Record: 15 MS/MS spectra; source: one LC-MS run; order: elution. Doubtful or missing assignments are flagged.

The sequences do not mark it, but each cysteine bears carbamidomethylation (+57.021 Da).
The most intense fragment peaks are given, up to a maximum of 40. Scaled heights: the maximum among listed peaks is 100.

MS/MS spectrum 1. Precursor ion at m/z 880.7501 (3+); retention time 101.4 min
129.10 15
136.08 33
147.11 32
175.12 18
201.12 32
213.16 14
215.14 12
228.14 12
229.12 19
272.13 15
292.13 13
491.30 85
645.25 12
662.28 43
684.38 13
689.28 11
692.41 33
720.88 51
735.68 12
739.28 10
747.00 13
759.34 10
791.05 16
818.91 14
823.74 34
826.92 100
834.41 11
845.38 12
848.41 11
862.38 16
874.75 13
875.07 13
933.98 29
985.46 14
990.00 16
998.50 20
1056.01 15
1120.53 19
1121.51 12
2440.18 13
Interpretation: GDVEEDETIPDSEQDIRPRFHR
Estimated confidence: very likely
Share of listed intensity explained: 53%
Organism: Homo sapiens
Precursor neutral mass: 2639.228 Da
Residues whose order the peaks leave open: G1-V3, T8-I9, P10-D11, S12-D15, I16-H21
Annotation: y1 (175.12); y7 2+ (491.30); y11 2+ (720.88); y13 2+ (826.92); y15 2+ (933.98); y16 2+ (998.50); y17 2+ (1056.01); y18 2+ (1120.53); b3 (272.13); b6 (645.25); y16-NH3 2+ (990.00); precursor-H2O 3+ (874.75); precursor-NH3 3+ (875.07); internal-VE-CO (201.12); internal-TI (215.14); internal-VE (229.12)

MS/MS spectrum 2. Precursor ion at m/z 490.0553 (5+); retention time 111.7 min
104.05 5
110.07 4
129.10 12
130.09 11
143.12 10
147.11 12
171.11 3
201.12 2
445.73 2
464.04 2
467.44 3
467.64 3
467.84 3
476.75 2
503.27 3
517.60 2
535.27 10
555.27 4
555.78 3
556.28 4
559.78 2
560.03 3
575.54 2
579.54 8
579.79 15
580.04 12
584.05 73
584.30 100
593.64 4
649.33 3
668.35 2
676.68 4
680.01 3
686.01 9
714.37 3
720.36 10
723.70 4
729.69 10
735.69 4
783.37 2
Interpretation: IPRWDLDRFHGTSSRIGSSMK
Estimated confidence: very likely
Share of listed intensity explained: 19%
Organism: Homo sapiens
Precursor neutral mass: 2445.240 Da
Residues whose order the peaks leave open: P2-D5, L6-D7, R8-H10, G11-T12, S13-S19
Annotation: y1 (147.11); y9 2+ (476.75); y11 2+ (555.78); y14 3+ (517.60); y16 3+ (593.64); y20 5+ (467.44); b5 (668.35); b19 3+ (723.70); y1-H2O (129.10); y1-NH3 (130.09); imm. M (104.05); imm. H (110.07); y20 5+ isotope (467.64); y20 5+ 2nd isotope (467.84)

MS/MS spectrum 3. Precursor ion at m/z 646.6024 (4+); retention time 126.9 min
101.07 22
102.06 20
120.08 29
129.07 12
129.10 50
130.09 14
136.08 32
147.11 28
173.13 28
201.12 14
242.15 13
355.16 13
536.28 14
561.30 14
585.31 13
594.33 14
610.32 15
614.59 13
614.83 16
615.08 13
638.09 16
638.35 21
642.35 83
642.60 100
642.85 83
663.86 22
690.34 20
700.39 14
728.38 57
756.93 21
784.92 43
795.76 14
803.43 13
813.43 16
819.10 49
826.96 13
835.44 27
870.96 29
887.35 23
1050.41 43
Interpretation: KAERELSEQIQRALQLEEERK
Estimated confidence: very likely
Share of listed intensity explained: 52%
Organism: Homo sapiens
Precursor neutral mass: 2582.380 Da
Residues whose order the peaks leave open: A2-Q9, Q11-L14, E18-R20
Annotation: y1 (147.11); y4 (561.30); y5 (690.34); y6 (803.43); y11 2+ (700.39); y12 2+ (756.93); y20 3+ (819.10); b9 2+ (536.28); b14 2+ (826.96); b15 3+ (594.33); y1-H2O (129.10); y1-NH3 (130.09); precursor-NH3 4+ (642.35); imm. Q (101.07); imm. E (102.06); precursor-NH3 4+ isotope (642.60); precursor-NH3 4+ 2nd isotope (642.85)

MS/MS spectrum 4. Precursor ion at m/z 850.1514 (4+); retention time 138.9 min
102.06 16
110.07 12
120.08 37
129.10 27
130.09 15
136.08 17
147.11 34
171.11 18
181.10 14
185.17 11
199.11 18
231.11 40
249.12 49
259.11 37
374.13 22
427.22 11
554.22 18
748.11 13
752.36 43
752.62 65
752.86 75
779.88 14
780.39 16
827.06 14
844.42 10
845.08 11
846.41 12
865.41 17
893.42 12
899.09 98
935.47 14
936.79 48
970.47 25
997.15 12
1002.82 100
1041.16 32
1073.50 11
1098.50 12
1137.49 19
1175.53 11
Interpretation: EFDPTITDASLSLPSRRMQNDTAENETTEK with an M+1 precursor
Estimated confidence: toss-up
Other possibilities: EFDPTITDASLSLPSRRMQN(deam)DTAENETTEK, long shot; EFDPTITDASLSLPSRRMQ(deam)NDTAENETTEK, long shot
Precursor neutral mass: 3396.576 Da (M+1 peak)
Annotation for the leading candidate: y1 (147.11); y10 (1137.49); b28 3+ (1041.16); y1-H2O (129.10); y1-NH3 (130.09); y4-NH3 2+ (231.11); b2-H2O (259.11); b3-H2O (374.13); b17-NH3 2+ (935.47); a1 (102.06); a2 (249.12); imm. F (120.08)

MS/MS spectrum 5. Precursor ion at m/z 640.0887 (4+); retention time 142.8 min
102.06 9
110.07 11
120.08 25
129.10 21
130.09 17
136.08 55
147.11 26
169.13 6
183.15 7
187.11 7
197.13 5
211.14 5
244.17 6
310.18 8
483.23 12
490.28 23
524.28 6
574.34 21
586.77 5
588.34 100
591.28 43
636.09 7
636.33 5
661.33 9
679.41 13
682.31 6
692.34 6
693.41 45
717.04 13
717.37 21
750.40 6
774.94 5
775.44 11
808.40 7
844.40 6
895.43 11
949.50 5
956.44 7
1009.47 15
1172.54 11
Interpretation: RNPN(deam)GIRVAPVPLYNSFHDVYK
Estimated confidence: very likely
Other possibilities: RN(deam)PNGIRVAPVPLYNSFHDVYK, long shot
The fragments leave the site open.
Share of listed intensity explained: 75%
Organism: Homo sapiens
Precursor neutral mass: 2556.326 Da
Residues whose order the peaks leave open: R1-N4, G5-A9, P10-V11, P12-L13
Annotation for the leading candidate: y1 (147.11); y2 (310.18); y4 (524.28); y5 (661.33); y6 (808.40); y7 (895.43); y8 (1009.47); y9 (1172.54); y9 2+ (586.77); b4 (483.23); b9 2+ (490.28); b11 2+ (588.34); b13 2+ (693.41); b14 2+ (774.94); b19 3+ (717.04); y1-H2O (129.10); y1-NH3 (130.09); internal-PV-CO (169.13); internal-PL-CO (183.15); internal-PV (197.13); internal-PL (211.14); imm. H (110.07); imm. F (120.08); imm. Y (136.08); b19 3+ isotope (717.37)

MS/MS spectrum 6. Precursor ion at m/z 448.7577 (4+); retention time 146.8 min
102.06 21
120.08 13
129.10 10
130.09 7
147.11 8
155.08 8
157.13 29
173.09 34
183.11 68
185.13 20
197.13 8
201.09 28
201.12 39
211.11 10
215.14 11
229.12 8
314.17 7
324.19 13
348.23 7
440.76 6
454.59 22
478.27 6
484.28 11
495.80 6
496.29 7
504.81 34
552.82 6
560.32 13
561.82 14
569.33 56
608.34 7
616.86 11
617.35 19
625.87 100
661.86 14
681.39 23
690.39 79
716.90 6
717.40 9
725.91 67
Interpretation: EVLAELEALERRVHK
Estimated confidence: near certain
Share of listed intensity explained: 76%
Organism: Homo sapiens
Precursor neutral mass: 1791.002 Da
Residues whose order the peaks leave open: E1-V2, A8-E10, R11-H14
Annotation: y1 (147.11); y5 2+ (348.23); y8 2+ (504.81); y9 2+ (569.33); y10 2+ (625.87); y11 2+ (690.39); y12 2+ (725.91); y12 3+ (484.28); b2 (229.12); y1-H2O (129.10); y1-NH3 (130.09); y8-H2O 2+ (495.80); y9-H2O 2+ (560.32); y10-H2O 2+ (616.86); y11-H2O 2+ (681.39); y12-H2O 2+ (716.90); y12-NH3 2+ (717.40); b2-H2O (211.11); b3-H2O (324.19); a1 (102.06); a2 (201.12); internal-LA-CO (157.13); internal-AE-CO (173.09); internal-LA (185.13); internal-AE (201.09); internal-LAE (314.17)

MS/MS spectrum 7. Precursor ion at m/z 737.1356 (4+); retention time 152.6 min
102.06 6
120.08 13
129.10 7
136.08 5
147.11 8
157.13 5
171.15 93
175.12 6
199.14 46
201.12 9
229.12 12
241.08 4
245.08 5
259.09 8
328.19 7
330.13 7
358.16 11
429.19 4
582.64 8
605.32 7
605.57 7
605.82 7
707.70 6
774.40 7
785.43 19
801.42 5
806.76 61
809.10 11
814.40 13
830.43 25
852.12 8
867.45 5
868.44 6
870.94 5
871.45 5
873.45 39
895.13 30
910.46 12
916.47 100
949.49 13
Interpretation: VVEEAPSIFLDAETRRAM(ox)GEQAVALAR
Estimated confidence: very likely
Share of listed intensity explained: 75%
Organism: Homo sapiens
Precursor neutral mass: 2944.513 Da
Residues whose order the peaks leave open: S7-I8, F9-D11, A12-R16, A17-A26
Annotation: y1 (175.12); y16 2+ (873.45); y16 3+ (582.64); y19 3+ (707.70); y21 3+ (774.40); y22 3+ (806.76); y23 3+ (830.43); y25 3+ (916.47); y26 3+ (949.49); b2 (199.14); b3 (328.19); b16 3+ (605.32); a2 (171.15); internal-SI (201.12); internal-VE (229.12); internal-EE-H2O (241.08); internal-EE (259.09); internal-EEA (330.13); internal-VEE (358.16); imm. E (102.06); imm. F (120.08)

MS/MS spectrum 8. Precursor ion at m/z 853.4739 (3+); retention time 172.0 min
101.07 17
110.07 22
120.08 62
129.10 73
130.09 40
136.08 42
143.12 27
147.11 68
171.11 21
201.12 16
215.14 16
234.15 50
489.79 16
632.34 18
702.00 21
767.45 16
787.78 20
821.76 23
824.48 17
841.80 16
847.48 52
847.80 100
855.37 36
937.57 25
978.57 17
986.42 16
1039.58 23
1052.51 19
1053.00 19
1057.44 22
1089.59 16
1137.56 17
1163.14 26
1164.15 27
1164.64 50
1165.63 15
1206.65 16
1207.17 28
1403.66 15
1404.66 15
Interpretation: QRLQIQGLQESLGEGIRVATFSK
Estimated confidence: very likely
Share of listed intensity explained: 67%
Organism: Homo sapiens
Precursor neutral mass: 2557.400 Da
Residues whose order the peaks leave open: Q1-Q6, Q9-L12, G13-E14, G15-T20
Annotation: y1 (147.11); y2 (234.15); y9 (978.57); y9 2+ (489.79); y11 (1164.64); b6 (767.45); b7 (824.48); b8 (937.57); b20 2+ (1089.59); b21 2+ (1163.14); b22 2+ (1206.65); y1-H2O (129.10); y1-NH3 (130.09); y22-NH3 2+ (1207.17); b11-H2O 2+ (632.34); a1 (101.07); precursor-H2O 3+ (847.48); precursor-NH3 3+ (847.80); internal-GL-CO (143.12); internal-GL (171.11); internal-SL (201.12); imm. F (120.08)

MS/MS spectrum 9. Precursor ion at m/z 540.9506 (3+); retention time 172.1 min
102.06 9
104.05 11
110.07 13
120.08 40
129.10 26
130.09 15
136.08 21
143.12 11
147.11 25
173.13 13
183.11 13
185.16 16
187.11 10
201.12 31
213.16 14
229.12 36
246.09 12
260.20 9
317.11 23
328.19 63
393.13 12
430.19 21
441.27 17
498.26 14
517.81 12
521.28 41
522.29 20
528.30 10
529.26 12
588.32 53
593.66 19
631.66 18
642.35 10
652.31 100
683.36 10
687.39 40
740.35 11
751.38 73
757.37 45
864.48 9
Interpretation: LDVLSNDLVMNM(ox)LK
Estimated confidence: near certain
Share of listed intensity explained: 75%
Organism: Homo sapiens
Precursor neutral mass: 1619.830 Da
Residues whose order the peaks leave open: L1-D2, N11-M12
Annotation: y1 (147.11); y2 (260.20); y4 (521.28); y5 (652.31); y6 (751.38); b2 (229.12); b3 (328.19); b4 (441.27); b5 (528.30); b6 (642.35); b7 (757.37); y1-H2O (129.10); y1-NH3 (130.09); y5-CH4SO (588.32); y6-CH4SO (687.39); b7-NH3 (740.35); a2 (201.12); internal-VL-CO (185.16); internal-VL (213.16); internal-MN (246.09); internal-SND (317.11); internal-MNM(ox) (393.13); internal-LSND (430.19); imm. M (104.05)

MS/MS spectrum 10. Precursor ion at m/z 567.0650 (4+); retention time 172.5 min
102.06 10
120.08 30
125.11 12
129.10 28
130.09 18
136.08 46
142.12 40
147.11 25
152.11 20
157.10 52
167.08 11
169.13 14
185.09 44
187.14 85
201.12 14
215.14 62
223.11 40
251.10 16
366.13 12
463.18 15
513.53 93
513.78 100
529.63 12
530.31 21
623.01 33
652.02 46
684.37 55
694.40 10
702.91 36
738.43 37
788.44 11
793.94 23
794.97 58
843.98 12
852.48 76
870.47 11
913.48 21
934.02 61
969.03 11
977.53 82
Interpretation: LTPSYDLAPFRISRFPSLGK
Estimated confidence: very likely
Share of listed intensity explained: 86%
Organism: Homo sapiens
Precursor neutral mass: 2264.231 Da
Residues whose order the peaks leave open: L1-T2, P9-G19
Annotation: y1 (147.11); y12 2+ (702.91); y13 2+ (738.43); y14 2+ (794.97); y14 3+ (530.31); y15 2+ (852.48); y16 2+ (934.02); y16 3+ (623.01); y17 2+ (977.53); y17 3+ (652.02); y18 3+ (684.37); y18 4+ (513.53); b2 (215.14); y1-H2O (129.10); y1-NH3 (130.09); y12-NH3 2+ (694.40); a2 (187.14); internal-PS-CO (157.10); internal-PS-H2O (167.08); internal-PS (185.09); internal-IS (201.12); internal-SY-CO (223.11); internal-SY (251.10); internal-SYD (366.13); internal-PSYD (463.18); imm. F (120.08); imm. Y (136.08); y18 4+ isotope (513.78)

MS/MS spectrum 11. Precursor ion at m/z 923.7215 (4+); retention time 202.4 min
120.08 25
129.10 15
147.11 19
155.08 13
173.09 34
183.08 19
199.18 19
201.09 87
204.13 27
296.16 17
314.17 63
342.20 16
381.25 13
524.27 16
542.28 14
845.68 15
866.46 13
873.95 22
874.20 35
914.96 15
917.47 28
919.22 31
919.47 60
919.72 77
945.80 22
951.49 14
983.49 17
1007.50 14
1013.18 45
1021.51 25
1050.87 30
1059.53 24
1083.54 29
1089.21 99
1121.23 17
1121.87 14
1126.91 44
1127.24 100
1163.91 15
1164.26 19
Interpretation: EALIDLGEEFSGRGHFPLAERANRGFGIVFSN(deam)GK
Estimated confidence: toss-up
Other possibilities: EALIDLGEEFSGRGHFPLAERAN(deam)RGFGIVFSNGK, long shot
The fragments leave the site open.
Precursor neutral mass: 3690.857 Da
Annotation for the leading candidate: y1 (147.11); y2 (204.13); y28 3+ (1013.18); y29 3+ (1050.87); y30 3+ (1089.21); y31 3+ (1126.91); b2 (201.09); b3 (314.17); b5 (542.28); y1-H2O (129.10); y9-H2O (951.49); b2-H2O (183.08); b3-H2O (296.16); b5-H2O (524.27); a2 (173.09); precursor-H2O 4+ (919.22); precursor-NH3 4+ (919.47); internal-LID (342.20); imm. F (120.08); precursor-NH3 4+ isotope (919.72); y31 3+ isotope (1127.24)

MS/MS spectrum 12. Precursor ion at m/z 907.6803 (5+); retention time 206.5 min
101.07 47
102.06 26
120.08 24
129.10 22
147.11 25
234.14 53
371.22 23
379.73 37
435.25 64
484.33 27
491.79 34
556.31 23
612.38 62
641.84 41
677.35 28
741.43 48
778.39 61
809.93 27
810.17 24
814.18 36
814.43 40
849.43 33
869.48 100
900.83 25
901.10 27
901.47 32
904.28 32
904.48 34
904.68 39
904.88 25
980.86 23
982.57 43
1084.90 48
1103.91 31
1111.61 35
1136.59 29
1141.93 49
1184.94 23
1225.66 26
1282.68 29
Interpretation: IRTLQEQLENGPNTQLARLQQENSILRDALNQATSQVESK
Estimated confidence: very likely
Share of listed intensity explained: 79%
Organism: Homo sapiens
Precursor neutral mass: 4533.365 Da
Residues whose order the peaks leave open: I1-L4, P12-T14, Q15-Q32, S35-E38
Annotation: y1 (147.11); y2 (234.14); y6 (677.35); y7 (778.39); y8 (849.43); y26 3+ (980.86); y29 3+ (1084.90); y30 3+ (1103.91); y31 3+ (1141.93); y32 3+ (1184.94); b4 (484.33); b5 (612.38); b6 (741.43); b6 2+ (371.22); b7 (869.48); b7 2+ (435.25); b8 (982.57); b8 2+ (491.79); b9 (1111.61); b9 2+ (556.31); b10 (1225.66); b11 (1282.68); b11 2+ (641.84); y1-H2O (129.10); precursor-NH3 5+ (904.28); imm. Q (101.07); imm. E (102.06); precursor-NH3 5+ isotope (904.48); precursor-NH3 5+ 2nd isotope (904.68); precursor-NH3 5+ 3rd isotope (904.88)

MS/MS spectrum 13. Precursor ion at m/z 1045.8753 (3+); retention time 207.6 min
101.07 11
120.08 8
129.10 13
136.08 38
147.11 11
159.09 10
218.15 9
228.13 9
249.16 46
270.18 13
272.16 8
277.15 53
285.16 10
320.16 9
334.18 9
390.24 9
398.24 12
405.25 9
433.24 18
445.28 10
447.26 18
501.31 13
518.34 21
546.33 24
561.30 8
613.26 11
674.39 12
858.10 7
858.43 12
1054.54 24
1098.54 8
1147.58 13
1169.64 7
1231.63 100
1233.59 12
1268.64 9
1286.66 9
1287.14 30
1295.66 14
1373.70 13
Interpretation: YLLGVQPAWGSAEAVDIDRSVAQYTGGIAK
Estimated confidence: very likely
Share of listed intensity explained: 78%
Organism: Homo sapiens
Precursor neutral mass: 3134.604 Da
Residues whose order the peaks leave open: Y1-L2, P7-A8, G10-Y24, G26-I28
Annotation: y1 (147.11); y2 (218.15); y5 (445.28); y21 2+ (1054.54); y22 2+ (1147.58); y24 2+ (1231.63); y27 2+ (1373.70); b2 (277.15); b3 (390.24); b4 (447.26); b5 (546.33); b6 (674.39); b24 2+ (1295.66); y1-H2O (129.10); b24-H2O 2+ (1286.66); b24-NH3 2+ (1287.14); a2 (249.16); a5 (518.34); internal-VQ (228.13); internal-LGV (270.18); internal-GVQ (285.16); internal-LGVQ (398.24); imm. Q (101.07); imm. Y (136.08); imm. W (159.09)

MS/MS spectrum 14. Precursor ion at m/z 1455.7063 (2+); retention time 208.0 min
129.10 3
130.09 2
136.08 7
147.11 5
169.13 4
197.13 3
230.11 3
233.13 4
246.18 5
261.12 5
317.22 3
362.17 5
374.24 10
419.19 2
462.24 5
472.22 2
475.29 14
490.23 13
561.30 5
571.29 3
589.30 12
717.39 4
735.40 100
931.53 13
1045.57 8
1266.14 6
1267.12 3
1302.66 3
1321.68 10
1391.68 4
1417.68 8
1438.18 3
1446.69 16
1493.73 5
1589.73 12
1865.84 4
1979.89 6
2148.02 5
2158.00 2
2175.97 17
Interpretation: ESYPVFYLFRDGDFENPVPYTGAVK
Estimated confidence: near certain
Share of listed intensity explained: 86%
Organism: Homo sapiens
Precursor neutral mass: 2909.398 Da
Residues whose order the peaks leave open: E1-Y3, P4-R10, G12-D13, F14-E15, P17-V18, P19-Y20
Annotation: y1 (147.11); y2 (246.18); y3 (317.22); y4 (374.24); y5 (475.29); y7 (735.40); y9 (931.53); y10 (1045.57); y12 (1321.68); y14 (1493.73); y22 2+ (1266.14); b10 (1302.66); b11 (1417.68); b13 (1589.73); b15 (1865.84); b16 (1979.89); y1-H2O (129.10); y1-NH3 (130.09); y7-H2O (717.39); b18-H2O (2158.00); precursor-H2O 2+ (1446.69); internal-PV-CO (169.13); internal-PV (197.13); internal-TGA (230.11); internal-YP-CO (233.13); internal-YP (261.12); internal-PYT (362.17); internal-PYTG (419.19); internal-PYTGA (490.23); internal-PYTGAV (589.30); imm. Y (136.08)

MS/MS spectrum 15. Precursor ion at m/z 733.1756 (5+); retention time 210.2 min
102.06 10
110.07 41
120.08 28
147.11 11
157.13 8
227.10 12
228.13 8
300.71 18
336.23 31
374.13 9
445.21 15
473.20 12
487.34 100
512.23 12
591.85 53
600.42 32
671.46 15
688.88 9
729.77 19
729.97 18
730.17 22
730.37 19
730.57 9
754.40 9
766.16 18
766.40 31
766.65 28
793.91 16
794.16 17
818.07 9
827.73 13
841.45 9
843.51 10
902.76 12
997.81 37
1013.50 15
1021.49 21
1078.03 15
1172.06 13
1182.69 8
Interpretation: (pyro)-QDFVQHFSQIVRVLTEDEMGHPEIGDAIARLK
Estimated confidence: very likely
Share of listed intensity explained: 80%
Organism: Homo sapiens
Precursor neutral mass: 3660.842 Da
Residues whose order the peaks leave open: Q1-F3, Q5-D17, P22-E23, G25-D26, A29-L31
Annotation: y1 (147.11); y4 (487.34); y5 (600.42); y5 2+ (300.71); y6 (671.46); y6 2+ (336.23); y8 (843.51); y11 (1182.69); y11 2+ (591.85); y13 2+ (688.88); y14 2+ (754.40); b3 (374.13); b4 (473.20); b17 2+ (1013.50); b18 2+ (1078.03); b20 2+ (1172.06); b23 3+ (902.76); b26 3+ (997.81); b27 3+ (1021.49); a4 (445.21); precursor-NH3 5+ (729.77); internal-PE (227.10); internal-VQ (228.13); internal-PEIGD (512.23); imm. E (102.06); imm. H (110.07); imm. F (120.08); precursor-NH3 5+ isotope (729.97); precursor-NH3 5+ 2nd isotope (730.17); precursor-NH3 5+ 3rd isotope (730.37)

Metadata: Sampled organism(s): Homo sapiens. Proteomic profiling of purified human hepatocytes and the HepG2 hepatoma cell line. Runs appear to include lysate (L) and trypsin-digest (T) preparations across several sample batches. Enzyme used for proteolysis: trypsin. Fragmentation = HCD.